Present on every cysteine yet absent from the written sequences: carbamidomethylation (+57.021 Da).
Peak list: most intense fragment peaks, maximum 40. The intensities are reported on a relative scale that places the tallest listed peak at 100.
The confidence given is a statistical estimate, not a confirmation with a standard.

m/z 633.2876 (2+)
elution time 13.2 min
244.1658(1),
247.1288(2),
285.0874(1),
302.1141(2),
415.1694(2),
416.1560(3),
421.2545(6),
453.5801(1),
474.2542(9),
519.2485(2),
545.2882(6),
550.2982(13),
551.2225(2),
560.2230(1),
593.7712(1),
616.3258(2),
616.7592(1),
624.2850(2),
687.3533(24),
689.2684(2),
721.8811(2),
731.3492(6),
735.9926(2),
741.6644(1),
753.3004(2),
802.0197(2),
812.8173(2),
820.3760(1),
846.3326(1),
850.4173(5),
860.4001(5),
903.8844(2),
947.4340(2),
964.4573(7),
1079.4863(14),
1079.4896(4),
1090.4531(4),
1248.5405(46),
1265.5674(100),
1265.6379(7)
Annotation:
  421.2545 y3 +FVR
  550.2982 y4 +E
  687.3533 y5 +H
  850.4173 y6 +Y
  964.4573 y7 +N
  1079.4896 y8 +D
  302.1141 b2 +WD
  416.1560 b3 +N
  947.4340 y7-NH3
  624.2850 precursor-H2O^2+
  1265.5674 precursor
  415.1694 int. NYH
Peptide call: WDNYHEFVR [99%]
PTMs: none
Calculated monoisotopic mass: 1264.5625 Da
Mass error: -1.5 ppm
Explained intensity: 57%
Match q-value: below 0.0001

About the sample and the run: The sample originates from Saccharomyces cerevisiae. Sample details: strain: BY4741; material: isolated vacuoles; genotype: vps35 deletion; time: stationary phase. Digestion: trypsin. Instrument used: timsTOF Pro.